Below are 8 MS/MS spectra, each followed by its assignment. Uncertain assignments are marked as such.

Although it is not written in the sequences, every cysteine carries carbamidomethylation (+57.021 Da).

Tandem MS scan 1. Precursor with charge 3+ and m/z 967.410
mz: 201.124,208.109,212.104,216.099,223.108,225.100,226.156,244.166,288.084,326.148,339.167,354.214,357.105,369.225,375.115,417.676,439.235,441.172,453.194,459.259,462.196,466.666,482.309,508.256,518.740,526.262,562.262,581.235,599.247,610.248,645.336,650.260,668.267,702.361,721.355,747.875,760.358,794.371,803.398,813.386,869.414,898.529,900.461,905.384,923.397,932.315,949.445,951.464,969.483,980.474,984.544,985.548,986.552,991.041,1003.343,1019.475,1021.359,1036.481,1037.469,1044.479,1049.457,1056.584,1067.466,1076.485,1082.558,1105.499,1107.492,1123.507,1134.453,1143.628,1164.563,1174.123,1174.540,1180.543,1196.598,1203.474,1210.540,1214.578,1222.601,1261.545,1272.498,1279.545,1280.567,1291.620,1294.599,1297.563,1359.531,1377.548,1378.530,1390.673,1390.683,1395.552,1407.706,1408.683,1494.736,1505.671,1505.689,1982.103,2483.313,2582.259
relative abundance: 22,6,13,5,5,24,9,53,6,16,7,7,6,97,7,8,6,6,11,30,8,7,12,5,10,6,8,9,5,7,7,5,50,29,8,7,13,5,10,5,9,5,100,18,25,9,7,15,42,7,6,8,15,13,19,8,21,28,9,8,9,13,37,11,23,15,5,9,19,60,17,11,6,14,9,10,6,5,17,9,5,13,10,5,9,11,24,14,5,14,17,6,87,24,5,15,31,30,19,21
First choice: SHSESAS(+79.97)PSALSSSPNNLS(+79.97)PTGWSQPK (confidence 0.95)
Mods: phosphorylation on S7 and phosphorylation on S19 | Theoretical neutral mass: 2899.2063 Da | Explained intensity: 55% | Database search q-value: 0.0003
What each peak is: 900.461 is y8 | 1407.706 is y13-H3PO4 | 244.166 is y2 | 668.267 is b7-H3PO4 | 969.483 is y9-H3PO4 | 1067.466 is y9 | 459.259 is y4 | 702.361 is y6 | 1036.481 is b11-H3PO4 | 923.397 is b10-H3PO4 | 225.100 is b2 | 1082.558 is y10-H3PO4 | 201.124 is int(LS) | 1021.359 is b10 | 1003.343 is b10-H2O | 1134.453 is b11 | 326.148 is int(PNN) | 1505.671 is y13 | 1180.543 is y10 | 1377.548 is b26^2 | 212.104 is int(PN) | 1297.563 is b14-H3PO4 | 803.398 is y7 | 1203.474 is b12-H2O | 518.740 is b11-H3PO4^2 | 581.235 is b6-H2O | 1123.507 is b12-H3PO4 | 226.156 is y2-H2O | 932.315 is b9-H2O | 1196.598 is y11-H3PO4 | 1294.599 is y11 | 1049.457 is y9-H2O | 1019.475 is y19^2 | 462.196 is b10-H3PO4^2 | 562.262 is b12-H3PO4^2 | 747.875 is y14-H3PO4^2 | 354.214 is y3-H2O | 645.336 is y5 | 466.666 is b9-H2O^2 | 441.172 is b4 | 1395.552 is b14 | 1210.540 is b13-H3PO4 | 439.235 is int(PNNL) | 1494.736 is y14-H3PO4 | 216.099 is int(SQ) | 599.247 is b6

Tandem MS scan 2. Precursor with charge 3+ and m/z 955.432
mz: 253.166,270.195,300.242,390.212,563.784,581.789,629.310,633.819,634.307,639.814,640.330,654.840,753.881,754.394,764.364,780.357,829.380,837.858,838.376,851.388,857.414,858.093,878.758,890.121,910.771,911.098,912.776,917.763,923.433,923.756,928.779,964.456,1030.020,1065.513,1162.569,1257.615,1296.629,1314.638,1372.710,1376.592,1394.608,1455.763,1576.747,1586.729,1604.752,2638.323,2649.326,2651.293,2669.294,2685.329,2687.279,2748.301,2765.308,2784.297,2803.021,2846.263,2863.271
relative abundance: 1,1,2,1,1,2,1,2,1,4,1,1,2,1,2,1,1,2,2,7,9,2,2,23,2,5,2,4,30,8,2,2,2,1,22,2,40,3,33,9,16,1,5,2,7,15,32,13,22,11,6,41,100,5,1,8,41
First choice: LREQGTESRS(+79.97)ST(+79.97)PLPTISSSAENTR (confidence 0.35); alternatively LREQGTES(+79.97)RSST(+79.97)PLPTISSSAENTR (confidence 0.20); alternatively LREQGT(+79.97)ESRSST(+79.97)PLPTISSSAENTR (confidence 0.15); alternatively LREQGTESRS(+79.97)S(+79.97)TPLPTISSSAENTR (confidence 0.05)
What each peak is (first sequence): 1372.710 is y13 | 1162.569 is y11 | 1394.608 is b12-H3PO4 | 1604.752 is b14-H3PO4 | 851.388 is y8 | 581.789 is y11^2 | 964.456 is y9 | 764.364 is y7 | 1065.513 is y10 | 390.212 is y3 | 270.195 is b2 | 253.166 is b2-NH3 | 563.784 is b10-H3PO4^2 | 1455.763 is y14-H3PO4

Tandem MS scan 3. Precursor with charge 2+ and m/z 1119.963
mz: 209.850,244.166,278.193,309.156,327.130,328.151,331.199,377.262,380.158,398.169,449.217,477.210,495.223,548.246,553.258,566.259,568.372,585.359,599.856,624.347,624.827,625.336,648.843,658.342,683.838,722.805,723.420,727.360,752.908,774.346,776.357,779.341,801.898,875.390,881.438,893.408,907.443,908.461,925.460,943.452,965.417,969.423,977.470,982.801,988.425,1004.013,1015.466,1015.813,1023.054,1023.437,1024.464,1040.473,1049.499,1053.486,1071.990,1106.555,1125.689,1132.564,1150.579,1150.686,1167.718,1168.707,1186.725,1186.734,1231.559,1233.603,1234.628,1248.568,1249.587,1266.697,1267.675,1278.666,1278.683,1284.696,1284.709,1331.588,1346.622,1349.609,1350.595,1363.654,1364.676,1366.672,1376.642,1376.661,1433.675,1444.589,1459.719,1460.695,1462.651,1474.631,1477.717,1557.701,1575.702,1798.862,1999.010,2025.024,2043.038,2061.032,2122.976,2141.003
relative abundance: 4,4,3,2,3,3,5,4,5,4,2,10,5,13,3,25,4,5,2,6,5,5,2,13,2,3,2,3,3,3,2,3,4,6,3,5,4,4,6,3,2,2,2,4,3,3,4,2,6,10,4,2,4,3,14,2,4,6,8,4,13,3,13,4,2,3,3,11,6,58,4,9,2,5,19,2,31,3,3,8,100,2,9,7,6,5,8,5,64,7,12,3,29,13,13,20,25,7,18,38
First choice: EGAAS(+79.97)PAPETPQPTS(+79.97)PETSPK (confidence 0.90); alternatively EGAAS(+79.97)PAPETPQPT(+79.97)SPETSPK (confidence 0.10)
Mods: phosphorylation on S5 and phosphorylation on S15 | Theoretical neutral mass: 2237.9131 Da | Explained intensity: 17%
What each peak is (first sequence): 1575.702 is y14 | 566.259 is b7-H3PO4 | 658.342 is y6 | 1477.717 is y14-H3PO4 | 1248.568 is y11 | 1023.437 is y9 | 1150.579 is y11-H3PO4 | 925.460 is y9-H3PO4 | 893.408 is b10-H3PO4 | 495.223 is b6-H3PO4 | 331.199 is y3 | 244.166 is y2 | 398.169 is b5-H3PO4 | 1557.701 is y14-H2O | 779.341 is y14-H2O^2 | 1349.609 is y12 | 727.360 is y7-H3PO4 | 1331.588 is y12-H2O

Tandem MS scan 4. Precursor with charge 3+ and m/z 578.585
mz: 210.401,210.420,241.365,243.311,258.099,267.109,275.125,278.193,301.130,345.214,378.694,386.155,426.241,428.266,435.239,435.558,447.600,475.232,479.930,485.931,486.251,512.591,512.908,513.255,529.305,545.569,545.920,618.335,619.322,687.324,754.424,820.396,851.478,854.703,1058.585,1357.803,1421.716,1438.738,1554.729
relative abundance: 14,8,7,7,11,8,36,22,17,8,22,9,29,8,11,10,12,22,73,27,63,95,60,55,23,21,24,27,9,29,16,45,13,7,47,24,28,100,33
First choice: HHESIT(+79.97)PPSRS(+79.97)PTK (confidence 0.45); alternatively HHES(+79.97)ITPPSRS(+79.97)PTK (confidence 0.25); alternatively HHESIT(+79.97)PPS(+79.97)RSPTK (confidence 0.10); alternatively HHES(+79.97)ITPPS(+79.97)RSPTK (confidence 0.05)
What each peak is (first sequence): 275.125 is b2 | 687.324 is b6-H3PO4 | 426.241 is y8-H3PO4^2 | 545.920 is parent-H3PO4^3 | 475.232 is y8^2 | 754.424 is y7-H3PO4 | 851.478 is y8-H3PO4 | 386.155 is b3-H2O | 345.214 is y3

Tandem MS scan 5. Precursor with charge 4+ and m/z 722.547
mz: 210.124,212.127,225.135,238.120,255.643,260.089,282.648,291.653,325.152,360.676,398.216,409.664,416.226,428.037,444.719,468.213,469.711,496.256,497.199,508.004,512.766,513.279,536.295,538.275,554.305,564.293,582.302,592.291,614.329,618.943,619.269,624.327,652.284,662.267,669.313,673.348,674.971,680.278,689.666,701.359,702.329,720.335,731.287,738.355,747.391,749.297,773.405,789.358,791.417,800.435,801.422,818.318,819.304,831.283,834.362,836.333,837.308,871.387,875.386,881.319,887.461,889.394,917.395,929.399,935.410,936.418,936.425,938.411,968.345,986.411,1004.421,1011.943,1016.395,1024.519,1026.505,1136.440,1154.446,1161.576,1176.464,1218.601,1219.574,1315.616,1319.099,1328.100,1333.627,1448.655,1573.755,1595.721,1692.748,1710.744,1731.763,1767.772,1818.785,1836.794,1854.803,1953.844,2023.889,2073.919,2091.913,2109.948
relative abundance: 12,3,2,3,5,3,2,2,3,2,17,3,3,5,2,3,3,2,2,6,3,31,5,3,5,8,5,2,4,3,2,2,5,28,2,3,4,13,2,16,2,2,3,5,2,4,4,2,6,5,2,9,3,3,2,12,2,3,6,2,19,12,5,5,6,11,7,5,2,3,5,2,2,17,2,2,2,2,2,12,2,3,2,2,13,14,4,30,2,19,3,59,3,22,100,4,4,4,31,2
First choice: RATS(+79.97)PSS(+79.97)SVSGDFDDGHHSVSTPGPSR (confidence 0.50); alternatively RATS(+79.97)PSSS(+79.97)VSGDFDDGHHSVSTPGPSR (confidence 0.30); alternatively RAT(+79.97)SPSS(+79.97)SVSGDFDDGHHSVSTPGPSR (confidence 0.10); alternatively RAT(+79.97)SPSSS(+79.97)VSGDFDDGHHSVSTPGPSR (confidence 0.05)
What each peak is (first sequence): 1854.803 is y18 | 1767.772 is y17 | 513.279 is y5 | 1595.721 is y15 | 662.267 is b6-H2O | 1836.794 is y18-H2O | 887.461 is y9 | 1710.744 is y16 | 1024.519 is y10 | 398.216 is b4-H3PO4 | 701.359 is y7 | 1448.655 is y14 | 680.278 is b6 | 1333.627 is y13 | 836.333 is b8-H3PO4 | 1218.601 is y12 | 875.386 is y17-H2O^2 | 582.302 is b6-H3PO4 | 652.284 is a6 | 800.435 is y8 | 749.297 is b7-H3PO4 | 614.329 is y6 | 2023.889 is y20-NH3 | 618.943 is y18^3 | 1315.616 is y13-H2O | 416.226 is y4 | 512.766 is y10^2 | 260.089 is int(SGD) | 789.358 is y15-H2O^2 | 1161.576 is y11 | 1692.748 is y16-H2O | 1011.943 is y20-H2O^2 | 291.653 is b6-H3PO4^2 | 496.256 is y5-NH3

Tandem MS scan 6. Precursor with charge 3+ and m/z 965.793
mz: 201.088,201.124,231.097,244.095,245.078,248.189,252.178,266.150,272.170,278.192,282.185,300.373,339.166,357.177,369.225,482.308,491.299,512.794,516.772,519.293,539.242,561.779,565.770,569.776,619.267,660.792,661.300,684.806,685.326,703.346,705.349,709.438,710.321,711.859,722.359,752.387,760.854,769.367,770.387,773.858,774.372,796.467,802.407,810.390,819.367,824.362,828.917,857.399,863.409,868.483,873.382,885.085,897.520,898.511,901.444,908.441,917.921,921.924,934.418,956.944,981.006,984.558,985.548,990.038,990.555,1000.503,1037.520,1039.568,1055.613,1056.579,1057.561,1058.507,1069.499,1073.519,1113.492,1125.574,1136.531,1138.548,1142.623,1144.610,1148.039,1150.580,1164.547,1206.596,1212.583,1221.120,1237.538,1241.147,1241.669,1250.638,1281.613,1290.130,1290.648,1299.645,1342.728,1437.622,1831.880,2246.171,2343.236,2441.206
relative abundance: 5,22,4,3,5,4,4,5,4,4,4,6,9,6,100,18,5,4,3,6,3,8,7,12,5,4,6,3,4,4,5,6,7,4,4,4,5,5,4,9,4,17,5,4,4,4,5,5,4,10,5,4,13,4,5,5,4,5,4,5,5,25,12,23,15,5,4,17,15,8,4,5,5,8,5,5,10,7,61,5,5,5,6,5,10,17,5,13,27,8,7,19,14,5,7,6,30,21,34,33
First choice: TVSS(+79.97)PPTS(+79.97)PRPGSAATVSASTSNIIPPR (confidence 0.75); alternatively TVS(+79.97)SPPTS(+79.97)PRPGSAATVSASTSNIIPPR (confidence 0.10); alternatively TVSS(+79.97)PPT(+79.97)SPRPGSAATVSASTSNIIPPR (confidence 0.10)
What each peak is (first sequence): 369.225 is y3 | 1142.623 is y11 | 2343.236 is y24-H3PO4 | 2441.206 is y24 | 1241.669 is y12 | 984.558 is y9 | 990.038 is y20^2 | 201.124 is b2 | 2246.171 is y23-H3PO4 | 482.308 is y4 | 796.467 is y7 | 1221.120 is y24^2 | 897.520 is y8 | 1212.583 is y24-NH3^2 | 1073.519 is y21^2 | 1342.728 is y13 | 519.293 is y10-H2O^2 | 709.438 is y6 | 357.177 is b4-H3PO4 | 1125.574 is y11-NH3 | 272.170 is y2

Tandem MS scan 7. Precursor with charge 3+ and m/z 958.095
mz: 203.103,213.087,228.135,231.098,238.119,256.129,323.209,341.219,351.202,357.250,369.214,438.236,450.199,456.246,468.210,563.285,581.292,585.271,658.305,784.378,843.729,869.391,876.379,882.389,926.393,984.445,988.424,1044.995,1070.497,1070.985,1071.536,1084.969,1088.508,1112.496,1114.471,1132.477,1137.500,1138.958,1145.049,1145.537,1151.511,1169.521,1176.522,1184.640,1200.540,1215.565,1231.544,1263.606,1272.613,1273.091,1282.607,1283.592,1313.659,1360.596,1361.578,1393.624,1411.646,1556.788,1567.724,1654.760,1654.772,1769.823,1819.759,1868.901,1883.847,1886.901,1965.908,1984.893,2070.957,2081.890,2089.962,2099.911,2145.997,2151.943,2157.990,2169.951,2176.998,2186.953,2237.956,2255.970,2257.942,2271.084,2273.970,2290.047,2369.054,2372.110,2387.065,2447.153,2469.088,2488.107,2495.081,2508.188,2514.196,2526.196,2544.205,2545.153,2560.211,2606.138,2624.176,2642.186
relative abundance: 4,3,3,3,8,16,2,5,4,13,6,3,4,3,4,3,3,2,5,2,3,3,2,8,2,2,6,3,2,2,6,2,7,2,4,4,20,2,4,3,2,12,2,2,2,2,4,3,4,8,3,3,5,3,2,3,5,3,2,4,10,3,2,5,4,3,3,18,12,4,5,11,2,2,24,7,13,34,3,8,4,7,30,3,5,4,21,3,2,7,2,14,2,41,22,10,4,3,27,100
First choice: ETPGTLSSDTNDSGVELGEESRSS(+79.97)PLK (confidence 0.70); alternatively ETPGTLSSDTNDSGVELGEES(+79.97)RSSPLK (confidence 0.15); alternatively ETPGTLSSDTNDSGVELGEESRS(+79.97)SPLK (confidence 0.15)
What each peak is (first sequence): 2642.186 is y25 | 2186.953 is y20 | 2273.970 is y21 | 2624.176 is y25-H2O | 2544.205 is y25-H3PO4 | 2387.065 is y22 | 1137.500 is y21^2 | 1984.893 is y18 | 256.129 is int(TPG) | 357.250 is y3 | 1169.521 is y10 | 2099.911 is y19 | 1654.772 is y15 | 2545.153 is y24 | 238.119 is int(TPG-H2O) | 2255.970 is y21-H2O | 1273.091 is y24^2 | 2169.951 is y20-NH3 | 2488.107 is y23 | 1088.508 is y21-H3PO4^2 | 369.214 is int(PGTL) | 1071.536 is y10-H3PO4 | 2369.054 is y22-H2O | 1313.659 is y12-H3PO4 | 1411.646 is y12 | 468.210 is b5-H2O | 203.103 is a2 | 1883.847 is y17 | 1272.613 is y25-H3PO4^2 | 1145.049 is y22-H3PO4^2 | 2081.890 is y19-H2O | 456.246 is int(PGTLS) | 1044.995 is y20-H3PO4^2 | 1282.607 is y11 | 1556.788 is y15-H3PO4 | 213.087 is b2-H2O | 1886.901 is y18-H3PO4 | 2447.153 is y24-H3PO4 | 231.098 is b2 | 1393.624 is y12-H2O | 1769.823 is y16 | 581.292 is b6-H2O | 1151.511 is y10-H2O | 1567.724 is y14 | 984.445 is y18-NH3^2 | 784.378 is y14^2 | 1184.640 is y11-H3PO4 | 1112.496 is y9 | 585.271 is y10^2 | 1084.969 is y20-H2O^2

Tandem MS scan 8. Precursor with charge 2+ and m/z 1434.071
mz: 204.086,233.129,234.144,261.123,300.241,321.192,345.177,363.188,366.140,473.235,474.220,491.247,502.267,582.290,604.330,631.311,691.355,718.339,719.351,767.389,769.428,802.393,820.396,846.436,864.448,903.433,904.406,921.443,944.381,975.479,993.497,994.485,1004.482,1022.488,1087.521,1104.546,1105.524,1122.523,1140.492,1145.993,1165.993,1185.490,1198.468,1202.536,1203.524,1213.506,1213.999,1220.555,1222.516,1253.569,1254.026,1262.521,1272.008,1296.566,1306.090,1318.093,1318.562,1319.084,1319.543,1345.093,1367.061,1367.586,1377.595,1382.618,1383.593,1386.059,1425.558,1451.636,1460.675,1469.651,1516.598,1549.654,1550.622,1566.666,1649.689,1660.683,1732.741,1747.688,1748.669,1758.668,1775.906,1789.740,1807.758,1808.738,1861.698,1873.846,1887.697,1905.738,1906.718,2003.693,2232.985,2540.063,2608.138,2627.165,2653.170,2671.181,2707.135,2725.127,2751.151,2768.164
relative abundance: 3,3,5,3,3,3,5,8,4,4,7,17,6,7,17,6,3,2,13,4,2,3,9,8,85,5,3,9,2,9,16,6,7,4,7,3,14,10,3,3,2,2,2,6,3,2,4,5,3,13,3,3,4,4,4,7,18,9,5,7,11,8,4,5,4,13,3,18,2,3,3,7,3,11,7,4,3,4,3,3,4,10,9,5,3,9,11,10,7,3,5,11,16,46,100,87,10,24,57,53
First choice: LPQQDHTTTT(+79.97)DS(+79.97)EMEEPYLQESK (confidence 0.95)
Mods: phosphorylation on T10 and phosphorylation on S12 | Theoretical neutral mass: 2866.1293 Da | Explained intensity: 36% | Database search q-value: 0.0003
What each peak is: 864.448 is y7 | 1451.636 is y12-H3PO4 | 491.247 is y4 | 604.330 is y5 | 993.497 is y8 | 1105.524 is b10-H3PO4 | 719.351 is b6 | 1253.569 is y10 | 1566.666 is y13-H3PO4 | 1122.523 is y9 | 1905.738 is b16-H3PO4 | 820.396 is b7 | 921.443 is b8 | 975.479 is y8-H2O | 846.436 is y7-H2O | 363.188 is y3 | 582.290 is b5 | 474.220 is y4-NH3 | 1004.482 is b9-H2O | 631.311 is int(PYLQE) | 502.267 is int(PYLQ) | 345.177 is y3-H2O | 1220.555 is b11-H3PO4 | 1382.618 is y11 | 903.433 is b8-H2O | 234.144 is y2 | 473.235 is y4-H2O | 767.389 is y6 | 1022.488 is b9 | 1747.688 is y14-H3PO4 | 1425.558 is parent-NH3^2 | 321.192 is b3-H2O | 802.393 is b7-H2O | 1516.598 is b13-H3PO4 | 2003.693 is b16 | 691.355 is a6 | 1203.524 is b10 | 904.406 is b8-NH3 | 718.339 is int(PYLQES) | 1185.490 is b10-H2O

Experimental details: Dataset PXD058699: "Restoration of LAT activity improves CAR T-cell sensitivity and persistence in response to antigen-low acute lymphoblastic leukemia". organism=Homo sapiens. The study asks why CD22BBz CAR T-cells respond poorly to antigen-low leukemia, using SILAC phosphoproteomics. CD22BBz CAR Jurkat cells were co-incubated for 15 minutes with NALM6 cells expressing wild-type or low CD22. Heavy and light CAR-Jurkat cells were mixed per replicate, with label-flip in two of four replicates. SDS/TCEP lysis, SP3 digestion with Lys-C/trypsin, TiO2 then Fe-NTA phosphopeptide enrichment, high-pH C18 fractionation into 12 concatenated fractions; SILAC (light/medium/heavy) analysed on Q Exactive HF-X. Protein cleavage by trypsin. Instrument used: Q Exactive HF-X. Fragment m/z values are singly charged equivalents where a charge could be assigned, and as recorded otherwise.